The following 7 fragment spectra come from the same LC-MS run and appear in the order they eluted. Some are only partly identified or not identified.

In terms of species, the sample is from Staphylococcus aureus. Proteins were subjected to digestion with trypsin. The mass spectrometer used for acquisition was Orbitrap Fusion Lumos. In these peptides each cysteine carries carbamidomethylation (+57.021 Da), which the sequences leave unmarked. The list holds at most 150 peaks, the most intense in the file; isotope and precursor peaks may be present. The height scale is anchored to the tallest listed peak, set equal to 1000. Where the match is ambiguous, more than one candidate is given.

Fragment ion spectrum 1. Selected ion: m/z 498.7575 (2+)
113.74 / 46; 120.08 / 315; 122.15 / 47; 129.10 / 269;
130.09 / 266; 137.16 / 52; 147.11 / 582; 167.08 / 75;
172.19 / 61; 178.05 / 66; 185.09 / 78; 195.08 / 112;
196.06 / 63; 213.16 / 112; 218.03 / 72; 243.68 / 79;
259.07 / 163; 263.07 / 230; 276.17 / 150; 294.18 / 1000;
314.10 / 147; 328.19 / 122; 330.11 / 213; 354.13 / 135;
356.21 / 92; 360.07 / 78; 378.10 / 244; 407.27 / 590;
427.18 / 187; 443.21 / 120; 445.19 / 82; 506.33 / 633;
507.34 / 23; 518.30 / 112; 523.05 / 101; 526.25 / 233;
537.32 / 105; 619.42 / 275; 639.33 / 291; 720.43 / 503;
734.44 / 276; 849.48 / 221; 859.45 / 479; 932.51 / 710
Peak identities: 147.11 = y1; 294.18 = y2; 407.27 = y3; 506.33 = y4; 619.42 = y5; 734.44 = y6; 849.48 = y7; 263.07 = b2; 378.10 = b3; 129.10 = y1-H2O; 130.09 = y1-NH3; 276.17 = y2-H2O; 314.10 = b3-CH4SO; 427.18 = b4-CH4SO; 526.25 = b5-CH4SO; 639.33 = b6-CH4SO; 213.16 = int. IV; 328.19 = int. DIV; 443.21 = int. DDIV; 120.08 = F immonium; 507.34 = y4+i
Likeliest peptide: M(+15.99)DDIVLFK (confidence 99%)
Cleavages seen: 7 of 7
Measured neutral mass: 995.500 Da

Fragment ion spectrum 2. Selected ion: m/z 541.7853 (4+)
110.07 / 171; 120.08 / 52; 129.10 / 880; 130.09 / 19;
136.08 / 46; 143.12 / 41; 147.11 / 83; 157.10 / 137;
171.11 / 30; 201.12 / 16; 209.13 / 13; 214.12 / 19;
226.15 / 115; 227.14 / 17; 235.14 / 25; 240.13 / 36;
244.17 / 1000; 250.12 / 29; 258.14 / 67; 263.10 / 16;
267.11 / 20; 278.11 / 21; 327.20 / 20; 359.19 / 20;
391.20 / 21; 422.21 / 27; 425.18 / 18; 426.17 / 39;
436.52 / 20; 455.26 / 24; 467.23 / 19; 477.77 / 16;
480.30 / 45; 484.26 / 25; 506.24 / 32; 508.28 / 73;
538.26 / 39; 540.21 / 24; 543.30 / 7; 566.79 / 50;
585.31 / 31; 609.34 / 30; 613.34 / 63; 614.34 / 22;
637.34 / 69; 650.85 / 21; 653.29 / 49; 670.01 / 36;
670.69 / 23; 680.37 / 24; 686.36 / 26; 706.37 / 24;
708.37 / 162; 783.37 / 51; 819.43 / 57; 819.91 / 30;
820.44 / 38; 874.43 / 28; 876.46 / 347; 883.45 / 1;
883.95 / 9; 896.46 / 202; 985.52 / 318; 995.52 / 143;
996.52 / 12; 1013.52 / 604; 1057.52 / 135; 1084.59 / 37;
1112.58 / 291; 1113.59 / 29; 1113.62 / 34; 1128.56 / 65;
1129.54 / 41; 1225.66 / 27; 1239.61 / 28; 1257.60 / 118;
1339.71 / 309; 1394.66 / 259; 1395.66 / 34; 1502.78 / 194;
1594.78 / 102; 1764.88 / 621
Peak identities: 147.11 = y1; 244.17 = y2; 359.19 = y3; 783.37 = y6; 896.46 = y7; 995.52 = y8; 566.79 = y9²⁺; 650.85 = y11²⁺; 686.36 = y12²⁺; 670.01 = y18³⁺; 157.10 = b2; 214.12 = b3; 327.20 = b4; 585.31 = b12²⁺; 130.09 = y1-NH3; 226.15 = y2-H2O; 227.14 = y2-NH3; 129.10 = a2; 240.13 = int. APA; 258.14 = int. GLS; 391.20 = int. LNY; 425.18 = int. NYF; 426.17 = int. YFD; 467.23 = int. SLHE; 540.21 = int. NYFD; 120.08 = F immonium; 136.08 = Y immonium; 996.52 = y8+i
Likeliest peptide: GVGLSLHEAPAHVLNYFDPK (confidence 99%)
Cleavages seen: 12 of 19
Measured neutral mass: 2163.112 Da

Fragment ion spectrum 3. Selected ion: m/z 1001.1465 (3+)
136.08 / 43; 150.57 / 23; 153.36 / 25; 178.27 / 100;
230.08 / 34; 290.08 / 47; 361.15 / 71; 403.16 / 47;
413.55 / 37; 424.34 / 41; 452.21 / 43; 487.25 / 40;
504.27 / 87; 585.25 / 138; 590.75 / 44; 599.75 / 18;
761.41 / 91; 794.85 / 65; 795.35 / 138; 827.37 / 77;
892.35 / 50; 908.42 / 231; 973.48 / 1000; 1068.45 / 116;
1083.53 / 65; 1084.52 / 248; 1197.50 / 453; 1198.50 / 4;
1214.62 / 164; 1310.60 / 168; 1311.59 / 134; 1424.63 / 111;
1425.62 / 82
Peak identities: 504.27 = y4; 761.41 = y7; 973.48 = y9; 487.25 = y9²⁺; 1214.62 = y11; 230.08 = b2; 795.35 = b9; 908.42 = b10; 1068.45 = b11; 1197.50 = b12; 1310.60 = b13; 1424.63 = b14; 1083.53 = y10-H2O; 1084.52 = y10-NH3; 590.75 = b12-NH3²⁺; 290.08 = int. CE; 585.25 = int. PDGSID; 136.08 = Y immonium; 1198.50 = b12+i; 1425.62 = b14+i
Likeliest peptide: N(+0.98)NAGTGHAALCELNYTVLQPDGSIDIEK (confidence 55%); NN(+0.98)AGTGHAALCELNYTVLQPDGSIDIEK (confidence 35%)
Measured neutral mass: 3000.418 Da

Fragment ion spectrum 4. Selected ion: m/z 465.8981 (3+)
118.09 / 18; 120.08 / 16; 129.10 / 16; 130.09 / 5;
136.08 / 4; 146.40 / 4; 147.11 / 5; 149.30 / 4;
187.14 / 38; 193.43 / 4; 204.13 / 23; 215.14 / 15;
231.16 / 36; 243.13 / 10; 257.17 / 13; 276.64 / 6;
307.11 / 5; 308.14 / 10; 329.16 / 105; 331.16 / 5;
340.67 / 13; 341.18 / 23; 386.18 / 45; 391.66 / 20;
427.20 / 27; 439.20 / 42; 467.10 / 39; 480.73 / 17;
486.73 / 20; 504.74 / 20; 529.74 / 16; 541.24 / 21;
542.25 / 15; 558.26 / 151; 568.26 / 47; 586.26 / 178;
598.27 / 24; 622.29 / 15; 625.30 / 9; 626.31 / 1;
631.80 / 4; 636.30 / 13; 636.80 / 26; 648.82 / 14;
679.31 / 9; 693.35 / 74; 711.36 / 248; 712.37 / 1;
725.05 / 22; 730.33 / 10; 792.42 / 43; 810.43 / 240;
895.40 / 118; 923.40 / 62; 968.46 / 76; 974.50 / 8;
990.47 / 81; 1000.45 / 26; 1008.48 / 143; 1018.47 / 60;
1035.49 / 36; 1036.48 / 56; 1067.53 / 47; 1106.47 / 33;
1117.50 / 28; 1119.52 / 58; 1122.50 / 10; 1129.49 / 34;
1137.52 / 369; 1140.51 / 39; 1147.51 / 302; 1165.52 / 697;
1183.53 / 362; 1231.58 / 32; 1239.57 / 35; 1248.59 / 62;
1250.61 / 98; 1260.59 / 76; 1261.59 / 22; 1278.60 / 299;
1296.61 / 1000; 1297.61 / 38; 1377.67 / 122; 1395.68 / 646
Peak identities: none
Likeliest peptide: no reliable match
Measured neutral mass: 1394.672 Da

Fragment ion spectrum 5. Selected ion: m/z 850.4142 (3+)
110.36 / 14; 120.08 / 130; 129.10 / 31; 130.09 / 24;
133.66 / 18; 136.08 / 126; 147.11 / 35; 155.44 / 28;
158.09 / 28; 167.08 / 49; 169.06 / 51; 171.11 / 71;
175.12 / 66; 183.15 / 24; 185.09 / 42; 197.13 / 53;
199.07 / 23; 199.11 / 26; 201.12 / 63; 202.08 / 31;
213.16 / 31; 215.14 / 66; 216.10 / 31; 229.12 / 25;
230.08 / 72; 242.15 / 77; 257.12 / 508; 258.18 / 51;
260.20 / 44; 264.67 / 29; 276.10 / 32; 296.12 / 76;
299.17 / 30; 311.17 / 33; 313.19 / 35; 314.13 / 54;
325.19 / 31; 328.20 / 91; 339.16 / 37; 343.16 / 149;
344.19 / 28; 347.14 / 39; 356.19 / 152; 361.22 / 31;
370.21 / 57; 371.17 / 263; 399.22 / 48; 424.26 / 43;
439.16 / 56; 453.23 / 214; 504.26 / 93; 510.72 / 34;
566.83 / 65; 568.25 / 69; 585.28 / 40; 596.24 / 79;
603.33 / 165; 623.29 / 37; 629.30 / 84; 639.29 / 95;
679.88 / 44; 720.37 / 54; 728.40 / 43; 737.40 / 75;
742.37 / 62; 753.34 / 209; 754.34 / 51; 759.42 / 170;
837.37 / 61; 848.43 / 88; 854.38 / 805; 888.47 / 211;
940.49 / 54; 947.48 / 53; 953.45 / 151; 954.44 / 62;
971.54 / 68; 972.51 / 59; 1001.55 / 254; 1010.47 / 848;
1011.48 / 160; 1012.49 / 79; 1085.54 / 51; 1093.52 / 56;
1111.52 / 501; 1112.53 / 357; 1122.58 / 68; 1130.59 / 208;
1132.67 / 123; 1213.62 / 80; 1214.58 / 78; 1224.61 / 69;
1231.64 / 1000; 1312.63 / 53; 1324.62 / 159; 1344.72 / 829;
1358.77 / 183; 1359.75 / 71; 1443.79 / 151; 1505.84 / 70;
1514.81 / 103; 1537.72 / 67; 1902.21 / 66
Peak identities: 175.12 = y1; 453.23 = y3; 568.25 = y4; 639.29 = y5; 753.34 = y6; 854.38 = y7; 953.45 = y8; 1010.47 = y9; 1111.52 = y10; 1224.61 = y11; 1537.72 = y14; 242.15 = b3; 720.37 = b7; 848.43 = b8; 1324.62 = b12; 158.09 = y1-NH3; 837.37 = y7-NH3; 1093.52 = y10-H2O; 296.12 = int. PSE-H2O; 314.13 = int. PSE; 347.14 = int. AM(+15.99)Q; 439.16 = int. M(+15.99)QY; 120.08 = F immonium; 136.08 = Y immonium; 754.34 = y6+i; 1112.53 = y10+i
Likeliest peptide: AGLFLAM(+15.99)QYPSEITGVTNADFMR via the M+1 peak (confidence 99%)
Cleavages seen: 14 of 22
Measured neutral mass: 2548.221 Da (M+1 peak)

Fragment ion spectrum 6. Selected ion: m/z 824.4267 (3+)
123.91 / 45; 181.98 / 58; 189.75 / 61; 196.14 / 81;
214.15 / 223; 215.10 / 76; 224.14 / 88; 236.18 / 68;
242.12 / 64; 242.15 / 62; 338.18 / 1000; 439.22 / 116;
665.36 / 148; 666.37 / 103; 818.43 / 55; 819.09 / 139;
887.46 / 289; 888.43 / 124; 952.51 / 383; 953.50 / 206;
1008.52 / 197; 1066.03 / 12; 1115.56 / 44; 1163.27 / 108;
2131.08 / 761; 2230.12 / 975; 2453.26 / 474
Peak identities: 338.18 = y2; 665.36 = y5; 952.51 = y8; 887.46 = y16²⁺; 1008.52 = y18²⁺; 2131.08 = y19; 1066.03 = y19²⁺; 2230.12 = y20; 1115.56 = y20²⁺; 242.15 = b2; 224.14 = b2-H2O; 439.22 = b4-NH3; 214.15 = a2; 818.43 = parent-H2O³⁺; 215.10 = int. VD
Likeliest peptide: QLVDEIAEVLSNSVSTVIVDYR + a sodium ion in place of a proton (+21.982 Da) (site open) (confidence 40%); something unlisted (confidence 60%)
Measured neutral mass: 2470.258 Da

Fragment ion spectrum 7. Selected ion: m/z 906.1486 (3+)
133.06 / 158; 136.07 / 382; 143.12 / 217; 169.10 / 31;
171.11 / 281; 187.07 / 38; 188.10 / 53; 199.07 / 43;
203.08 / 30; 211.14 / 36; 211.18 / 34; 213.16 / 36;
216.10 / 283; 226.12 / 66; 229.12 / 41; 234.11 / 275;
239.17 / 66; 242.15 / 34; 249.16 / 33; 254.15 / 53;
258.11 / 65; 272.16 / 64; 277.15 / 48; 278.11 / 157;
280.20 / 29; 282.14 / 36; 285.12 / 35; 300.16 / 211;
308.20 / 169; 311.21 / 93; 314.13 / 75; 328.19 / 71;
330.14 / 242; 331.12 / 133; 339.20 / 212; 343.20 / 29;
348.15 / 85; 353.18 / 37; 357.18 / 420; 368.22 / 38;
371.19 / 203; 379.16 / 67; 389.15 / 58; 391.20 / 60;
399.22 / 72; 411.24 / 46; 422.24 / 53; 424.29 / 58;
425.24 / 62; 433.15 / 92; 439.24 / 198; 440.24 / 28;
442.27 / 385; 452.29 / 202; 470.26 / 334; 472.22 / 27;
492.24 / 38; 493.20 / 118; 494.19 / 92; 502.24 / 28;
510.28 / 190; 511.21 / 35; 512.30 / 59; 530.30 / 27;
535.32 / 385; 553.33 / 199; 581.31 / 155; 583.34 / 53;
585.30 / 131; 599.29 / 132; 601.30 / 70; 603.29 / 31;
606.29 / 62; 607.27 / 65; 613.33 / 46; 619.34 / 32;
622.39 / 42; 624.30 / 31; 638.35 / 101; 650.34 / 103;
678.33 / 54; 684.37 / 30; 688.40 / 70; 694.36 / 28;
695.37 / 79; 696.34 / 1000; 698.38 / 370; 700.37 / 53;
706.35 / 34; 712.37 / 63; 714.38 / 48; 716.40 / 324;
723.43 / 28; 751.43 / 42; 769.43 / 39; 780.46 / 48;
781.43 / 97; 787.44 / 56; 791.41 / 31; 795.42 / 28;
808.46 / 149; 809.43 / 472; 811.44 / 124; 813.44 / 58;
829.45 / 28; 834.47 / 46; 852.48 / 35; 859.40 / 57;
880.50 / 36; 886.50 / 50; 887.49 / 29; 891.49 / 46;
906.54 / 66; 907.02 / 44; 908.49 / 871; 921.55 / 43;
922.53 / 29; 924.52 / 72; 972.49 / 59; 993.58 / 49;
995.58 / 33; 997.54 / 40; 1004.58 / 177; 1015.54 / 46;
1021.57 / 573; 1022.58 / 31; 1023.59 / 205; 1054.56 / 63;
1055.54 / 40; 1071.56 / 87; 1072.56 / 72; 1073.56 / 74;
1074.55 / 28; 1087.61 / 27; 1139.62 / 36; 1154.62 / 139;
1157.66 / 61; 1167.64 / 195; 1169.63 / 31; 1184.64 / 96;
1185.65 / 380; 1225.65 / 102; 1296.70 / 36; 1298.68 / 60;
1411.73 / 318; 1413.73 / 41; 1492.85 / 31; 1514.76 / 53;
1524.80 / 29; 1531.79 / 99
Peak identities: 133.06 = y1; 234.11 = y2; 348.15 = y3; 511.21 = y4; 624.30 = y5; 1531.79 = y14; 171.11 = b2; 300.16 = b3; 357.18 = b4; 470.26 = b5; 638.35 = b7; 695.37 = b8; 808.46 = b9; 921.55 = b10; 1185.65 = b12; 1492.85 = b15; 216.10 = y2-H2O; 330.14 = y3-H2O; 331.12 = y3-NH3; 493.20 = y4-H2O; 494.19 = y4-NH3; 606.29 = y5-H2O; 607.27 = y5-NH3; 1514.76 = y14-NH3; 282.14 = b3-H2O; 1004.58 = b11-H2O; 1167.64 = b12-H2O; 143.12 = a2; 272.16 = a3; 442.27 = a5; 780.46 = a9; 1157.66 = a12; 226.12 = int. PAG; 242.15 = int. AGL; 258.11 = int. AAD; 308.20 = int. PPL; 328.19 = int. DIV; 339.20 = int. GIPA; 371.19 = int. AADI; 379.16 = int. YNT; 389.15 = int. MAAD; 391.20 = int. LYN; 399.22 = int. VEGI; 439.24 = int. PPLM; 452.29 = int. PAGLL; 492.24 = int. LYNT; 510.28 = int. PPLMA; 553.33 = int. PAGLLT; 581.31 = int. PPLMAA; 599.29 = int. PLMAAD; 136.07 = Y immonium; 440.24 = int. PPLM+i
Likeliest peptide: AVEGIPAGLLTYPPLMAADIVLYNTN (confidence 90%)
Cleavages seen: 15 of 25
Measured neutral mass: 2715.424 Da